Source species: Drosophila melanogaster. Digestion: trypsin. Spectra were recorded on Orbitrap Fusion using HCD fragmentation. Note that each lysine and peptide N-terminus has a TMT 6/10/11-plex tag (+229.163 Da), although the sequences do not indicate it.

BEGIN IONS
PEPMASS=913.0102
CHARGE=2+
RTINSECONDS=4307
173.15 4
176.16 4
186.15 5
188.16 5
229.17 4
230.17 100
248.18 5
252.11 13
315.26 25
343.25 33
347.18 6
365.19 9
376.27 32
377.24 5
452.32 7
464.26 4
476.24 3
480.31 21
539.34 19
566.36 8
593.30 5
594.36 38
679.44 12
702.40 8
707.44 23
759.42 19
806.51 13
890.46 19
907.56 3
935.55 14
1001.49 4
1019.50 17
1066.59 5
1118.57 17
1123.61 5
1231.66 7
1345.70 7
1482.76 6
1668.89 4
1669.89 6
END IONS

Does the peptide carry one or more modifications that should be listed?
Negative.

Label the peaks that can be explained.
y1 (376.27) | y2 (539.34) | y3 (702.40) | y4 (759.42) | y5 (890.46) | y6 (1019.50) | y7 (1118.57) | y8 (1231.66) | y9 (1345.70) | y10 (1482.76) | b1 (343.25) | b2 (480.31) | b3 (594.36) | b4 (707.44) | b5 (806.51) | b6 (935.55) | b7 (1066.59) | b8 (1123.61) | y6-18 (1001.49) | a1 (315.26) | a2 (452.32) | a3 (566.36) | a4 (679.44) | a6 (907.56) | internal HN (252.11) | internal HNI (365.19) | internal HNIV (464.26) | intact tag (230.17)

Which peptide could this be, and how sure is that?
* IHNIVEMGYYK | high, 99%

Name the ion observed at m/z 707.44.
The ion b4 gives the peak at m/z 707.44; it corresponds to the first 4 residues (IHNI), charge 1+.

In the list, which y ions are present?
y1, y2, y3, y4, y5, y6, y7, y8, y9 and y10.

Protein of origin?
Larval serum protein 1 beta chain (Lsp1beta, P11996), residues 403 to 413.